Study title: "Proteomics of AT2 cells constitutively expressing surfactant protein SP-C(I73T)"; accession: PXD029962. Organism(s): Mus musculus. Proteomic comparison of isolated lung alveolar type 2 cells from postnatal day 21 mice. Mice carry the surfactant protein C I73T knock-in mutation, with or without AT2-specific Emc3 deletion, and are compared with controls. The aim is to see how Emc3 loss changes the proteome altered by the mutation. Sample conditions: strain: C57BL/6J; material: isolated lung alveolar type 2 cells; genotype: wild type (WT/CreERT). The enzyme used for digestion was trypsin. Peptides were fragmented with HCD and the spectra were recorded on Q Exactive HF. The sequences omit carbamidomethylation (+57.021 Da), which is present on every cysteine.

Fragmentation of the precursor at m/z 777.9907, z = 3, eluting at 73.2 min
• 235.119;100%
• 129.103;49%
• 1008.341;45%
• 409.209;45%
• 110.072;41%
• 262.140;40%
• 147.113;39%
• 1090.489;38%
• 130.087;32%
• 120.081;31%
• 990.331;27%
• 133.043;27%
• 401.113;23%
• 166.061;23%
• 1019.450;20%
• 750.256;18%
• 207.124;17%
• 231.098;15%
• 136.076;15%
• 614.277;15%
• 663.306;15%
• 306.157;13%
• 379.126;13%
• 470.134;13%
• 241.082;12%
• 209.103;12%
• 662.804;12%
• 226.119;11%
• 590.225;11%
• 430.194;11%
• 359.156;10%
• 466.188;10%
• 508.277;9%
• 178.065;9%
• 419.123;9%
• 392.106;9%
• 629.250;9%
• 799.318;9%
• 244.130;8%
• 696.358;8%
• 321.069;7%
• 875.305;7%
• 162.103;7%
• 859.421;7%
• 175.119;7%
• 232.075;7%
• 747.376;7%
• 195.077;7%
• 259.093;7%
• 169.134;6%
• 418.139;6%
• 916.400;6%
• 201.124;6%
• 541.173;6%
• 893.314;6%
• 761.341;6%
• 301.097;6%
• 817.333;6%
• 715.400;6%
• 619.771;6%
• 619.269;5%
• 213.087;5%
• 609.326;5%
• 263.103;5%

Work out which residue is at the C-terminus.
Lysine, i.e. K.

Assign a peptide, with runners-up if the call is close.
EECCAKDDPHACYSTVFDK (fairly high)

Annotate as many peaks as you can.
- y1, 147.113
- y2, 262.140
- y3, 409.209
- y4, 508.277
- y5, 609.326
- y6, 696.358
- y7, 859.421
- y8, 1019.450
- y9, 1090.489
- y10²⁺, 614.277
- y11²⁺, 662.804
- b2, 259.093
- b3, 419.123
- b7, 893.314
- b8, 1008.341
- y1-H2O, 129.103
- y1-NH3, 130.087
- y2-H2O, 244.130
- b2-H2O, 241.082
- b3-H2O, 401.113
- b7-H2O, 875.305
- b8-H2O, 990.331
- a2, 231.098
- internal TV, 201.124
- internal PH-CO, 207.124
- internal HA, 209.103
- internal DP, 213.087
- internal CA, 232.075
- internal PH, 235.119
- internal FD, 263.103
- internal PHA, 306.157
- internal CC, 321.069
- internal KDD, 359.156
- internal CCA, 392.106
- internal AKDD, 430.194
- internal PHAC, 466.188
- internal PHACY, 629.250
- H immonium, 110.072
- F immonium, 120.081
- C(cam) immonium, 133.043
- Y immonium, 136.076
- y11²⁺ isotope, 663.306

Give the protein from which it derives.
Albumin (ALB, P02769, Bos taurus), residues 381 to 399.

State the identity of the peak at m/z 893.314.
The peak at m/z 893.314 is assigned to b7, which represents the first 7 residues (EECCAKD), charge 1+.

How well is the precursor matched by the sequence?
Calc. m/z 777.9820, error +11.2 ppm.